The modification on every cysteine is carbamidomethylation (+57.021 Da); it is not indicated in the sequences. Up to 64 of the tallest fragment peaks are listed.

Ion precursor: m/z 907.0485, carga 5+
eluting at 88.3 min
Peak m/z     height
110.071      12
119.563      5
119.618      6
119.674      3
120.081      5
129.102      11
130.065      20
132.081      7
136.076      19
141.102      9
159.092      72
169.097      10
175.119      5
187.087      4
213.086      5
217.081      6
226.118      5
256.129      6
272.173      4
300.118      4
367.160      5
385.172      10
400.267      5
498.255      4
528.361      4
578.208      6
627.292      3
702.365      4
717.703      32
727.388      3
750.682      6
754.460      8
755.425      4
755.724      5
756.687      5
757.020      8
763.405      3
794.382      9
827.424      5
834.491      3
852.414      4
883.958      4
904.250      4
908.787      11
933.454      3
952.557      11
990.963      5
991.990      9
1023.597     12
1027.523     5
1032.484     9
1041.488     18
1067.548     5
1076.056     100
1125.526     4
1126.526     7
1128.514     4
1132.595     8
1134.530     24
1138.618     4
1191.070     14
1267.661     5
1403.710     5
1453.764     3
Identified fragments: 110.071 (immonium H), 129.102 (y1-H2O), 136.076 (immonium Y), 141.102 (internal PA-CO), 159.092 (immonium W), 169.097 (internal PA), 213.086 (internal PD), 217.081 (internal DT), 226.118 (b2-H2O), 256.129 (internal PAS), 300.118 (internal PDS), 385.172 (internal PASE), 400.267 (y3), 498.255 (internal PASEI), 528.361 (y4), 578.208 (internal PDSYD), 702.365 (b11++), 717.703 (y20+++), 727.388 (y13++), 754.460 (y6), 756.687 (b18+++), 757.020 (b18+++ 13C), 794.382 (b19+++), 827.424 (y15++), 834.491 (b7), 883.958 (y16++), 933.454 (b15++), 952.557 (y8), 990.963 (b16++), 991.990 (y18++), 1023.597 (y9), 1027.523 (y19++), 1032.484 (b17-H2O++), 1041.488 (b17++), 1067.548 (y20-NH3++), 1076.056 (y20++), 1125.526 (b18-H2O++), 1132.595 (y21++), 1134.530 (b18++), 1138.618 (y10), 1191.070 (b19++), 1267.661 (y11), 1403.710 (b11), 1453.764 (y13)
Top hit: DKQVLLHWGYYPDSYDTWIPASEIEASVEDAPTPEKPRK
Estimated confidence: high, 99%
Elemental formula: C207H304N50O65
Theoretical neutral mass: 4530.2020 Da
Error: +0.9 ppm
Explained intensity: 82%
Cleavages seen: 19 of 38
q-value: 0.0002
Protein match: SWI/SNF complex subunit SMARCC2 (SMARCC2, Q8TAQ2)
Location: 198-236
Taxon: Homo sapiens
Measured neutral mass: 4530.206 Da
Order taken from the database: D1-H7, W8-Y11, P12-Y15, S22-E23, E25-A26, S27-V28, P32-T33, P34-E35, P37-K39

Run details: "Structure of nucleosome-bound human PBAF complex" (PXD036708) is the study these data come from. organism=Homo sapiens. Recorded for this sample: strain: Expi293F; material: purified recombinant PBAF complex bound to acetylated nucleosome; treatment: DSS cross-linking with ADP-BeF3. The protease here was trypsin. Mass spectrometer Q Exactive, fragmentation HCD.